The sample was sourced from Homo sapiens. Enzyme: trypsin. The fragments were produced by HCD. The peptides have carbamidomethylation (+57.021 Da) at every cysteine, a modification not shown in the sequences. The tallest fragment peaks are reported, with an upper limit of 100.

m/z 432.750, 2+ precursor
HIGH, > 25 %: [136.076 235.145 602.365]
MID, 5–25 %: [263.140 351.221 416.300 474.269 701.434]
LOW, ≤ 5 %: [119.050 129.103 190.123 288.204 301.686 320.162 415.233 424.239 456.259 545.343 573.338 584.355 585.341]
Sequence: YVGELRK 0.98
Explained intensity: 92%
Bond coverage: 4 of 6
Order not shown by the fragments: L5-K7
Peak labels:
129.103 y1-H2O
136.076 Y immonium
235.145 a2
263.140 b2
301.686 y5(2+)
320.162 b3
351.221 y6(2+)
416.300 y3
424.239 precursor-NH3(2+)
456.259 internal GELR
545.343 y4
584.355 y5-H2O
585.341 y5-NH3
602.365 y5
701.434 y6